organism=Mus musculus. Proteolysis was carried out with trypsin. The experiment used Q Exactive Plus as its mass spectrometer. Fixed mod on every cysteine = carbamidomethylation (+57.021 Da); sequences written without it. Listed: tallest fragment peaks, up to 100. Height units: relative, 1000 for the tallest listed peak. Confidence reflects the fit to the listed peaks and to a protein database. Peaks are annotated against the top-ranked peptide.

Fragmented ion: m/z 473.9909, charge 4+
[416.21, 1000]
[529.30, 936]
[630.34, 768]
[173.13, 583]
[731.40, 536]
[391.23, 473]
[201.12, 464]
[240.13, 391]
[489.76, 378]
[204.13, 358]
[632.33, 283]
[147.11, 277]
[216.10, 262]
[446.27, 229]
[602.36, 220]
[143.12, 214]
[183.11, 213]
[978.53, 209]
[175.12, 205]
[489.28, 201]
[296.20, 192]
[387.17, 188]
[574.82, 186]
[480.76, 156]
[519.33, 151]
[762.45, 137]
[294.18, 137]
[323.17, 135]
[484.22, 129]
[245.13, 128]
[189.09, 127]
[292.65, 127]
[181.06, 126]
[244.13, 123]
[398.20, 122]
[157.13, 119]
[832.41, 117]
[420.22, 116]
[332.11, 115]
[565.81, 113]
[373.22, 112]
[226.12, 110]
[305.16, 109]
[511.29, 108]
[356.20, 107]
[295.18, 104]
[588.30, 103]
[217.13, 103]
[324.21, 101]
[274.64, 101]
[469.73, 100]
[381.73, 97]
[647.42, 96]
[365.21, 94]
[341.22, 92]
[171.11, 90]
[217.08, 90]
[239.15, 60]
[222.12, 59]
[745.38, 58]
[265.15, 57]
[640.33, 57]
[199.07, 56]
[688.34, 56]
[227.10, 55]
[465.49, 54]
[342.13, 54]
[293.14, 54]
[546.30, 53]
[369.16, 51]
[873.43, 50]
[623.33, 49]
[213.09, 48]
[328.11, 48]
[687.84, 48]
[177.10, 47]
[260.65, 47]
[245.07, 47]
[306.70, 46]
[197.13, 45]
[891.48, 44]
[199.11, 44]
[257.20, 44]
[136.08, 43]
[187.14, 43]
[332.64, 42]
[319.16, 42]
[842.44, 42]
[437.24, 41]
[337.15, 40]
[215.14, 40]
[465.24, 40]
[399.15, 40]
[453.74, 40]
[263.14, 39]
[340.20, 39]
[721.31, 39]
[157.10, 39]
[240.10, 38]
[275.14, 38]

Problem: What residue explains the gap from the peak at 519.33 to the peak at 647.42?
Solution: The spacing comes out at 128.09. That corresponds to lysine (K), residue mass 128.09.

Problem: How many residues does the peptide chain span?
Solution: A total of 16 residues.

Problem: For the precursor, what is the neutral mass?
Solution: 1891.934 Da, found by subtracting 1.00728 from the m/z and multiplying the difference by 4.

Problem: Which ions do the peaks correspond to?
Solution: y1 (147.11); b2-H2O (239.15); b2-NH3 (240.13); y2 (294.18); y5^2+ (324.21); int SED (332.11); b3-CH4SO (340.20); int PED (342.13); y3-H2O (373.22); y6^2+ (381.73); b3-NH3 (387.17); y3 (391.23); int PEDG (399.15); y7-H2O^2+ (437.24); p-NH3^4+ (469.73); y8-H2O^2+ (480.76); b4-NH3 (484.22); y8^2+ (489.76); y4 (519.33); y9^2+ (546.30); y10-H2O^2+ (565.81); y10^2+ (574.82); y11-H2O^2+ (623.33); y11^2+ (632.33); y5 (647.42); y12-H2O^2+ (687.84); y12-NH3^2+ (688.34); y13^2+ (745.38); y6 (762.45); y7 (891.48); y8 (978.53)

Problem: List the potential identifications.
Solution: {"QKM(+15.99)PEDGLSEDKKPFK": "almost certain"}

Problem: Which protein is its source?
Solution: Caldesmon 1 (Cald1, E9QA15), residues 596 to 611.

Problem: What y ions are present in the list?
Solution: y1, y2, y3, y4, y5, y6, y7, y8, y9, y10, y11 and y13.

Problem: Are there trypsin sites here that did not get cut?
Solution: Missed cleavage count: 2; located after K2 and K12.

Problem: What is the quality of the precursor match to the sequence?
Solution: Calculated m/z: 473.9910; error: -0.2 ppm.